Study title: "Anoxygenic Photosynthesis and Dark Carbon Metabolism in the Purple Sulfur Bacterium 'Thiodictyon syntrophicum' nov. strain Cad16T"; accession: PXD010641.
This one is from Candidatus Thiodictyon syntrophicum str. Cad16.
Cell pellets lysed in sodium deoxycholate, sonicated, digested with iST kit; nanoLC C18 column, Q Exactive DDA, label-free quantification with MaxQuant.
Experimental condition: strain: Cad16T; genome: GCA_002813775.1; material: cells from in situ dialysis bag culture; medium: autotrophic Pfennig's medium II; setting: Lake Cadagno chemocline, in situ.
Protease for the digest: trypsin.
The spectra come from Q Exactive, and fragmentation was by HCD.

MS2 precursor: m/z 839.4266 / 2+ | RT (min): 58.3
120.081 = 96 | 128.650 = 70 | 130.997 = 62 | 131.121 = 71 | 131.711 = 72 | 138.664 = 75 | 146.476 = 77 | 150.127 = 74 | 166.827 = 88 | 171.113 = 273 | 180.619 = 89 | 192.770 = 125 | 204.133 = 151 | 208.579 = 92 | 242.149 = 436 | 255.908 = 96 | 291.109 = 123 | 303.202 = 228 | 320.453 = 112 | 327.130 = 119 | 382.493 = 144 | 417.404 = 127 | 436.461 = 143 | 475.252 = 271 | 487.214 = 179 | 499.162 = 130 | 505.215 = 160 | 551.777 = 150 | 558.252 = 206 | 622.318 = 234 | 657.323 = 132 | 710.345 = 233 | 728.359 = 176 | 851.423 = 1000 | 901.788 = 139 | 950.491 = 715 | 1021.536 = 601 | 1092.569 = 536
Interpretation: VAATGDAAAVGTAFGDVGK (confidence 99%)
Modifications: none | Molecular formula: C72H116N20O26 | Calculated monoisotopic mass: 1676.8370 Da | Protein match: Cytochrome C (THSYN_19160, A0A2K8UB89) | Protein positions: 124-142 | Precursor neutral mass: 1676.839 Da | Residues whose order the peaks leave open: V1-A2, T4-A7, G11-A13, G15-D16, G18-K19
Peaks accounted for:
120.081 = 96 immonium F | 128.650 = 70 unknown | 130.997 = 62 unknown | 131.121 = 71 unknown | 131.711 = 72 unknown | 138.664 = 75 unknown | 146.476 = 77 unknown | 150.127 = 74 unknown | 166.827 = 88 unknown | 171.113 = 273 b2 | 180.619 = 89 unknown | 192.770 = 125 unknown | 204.133 = 151 y2 | 208.579 = 92 unknown | 242.149 = 436 b3 | 255.908 = 96 unknown | 291.109 = 123 unknown | 303.202 = 228 y3 | 320.453 = 112 unknown | 327.130 = 119 unknown | 382.493 = 144 unknown | 417.404 = 127 unknown | 436.461 = 143 unknown | 475.252 = 271 y5 | 487.214 = 179 unknown | 499.162 = 130 unknown | 505.215 = 160 unknown | 551.777 = 150 unknown | 558.252 = 206 unknown | 622.318 = 234 y6 | 657.323 = 132 b8 | 710.345 = 233 b9-H2O | 728.359 = 176 b9 | 851.423 = 1000 y9 | 901.788 = 139 unknown | 950.491 = 715 y10 | 1021.536 = 601 y11 | 1092.569 = 536 y12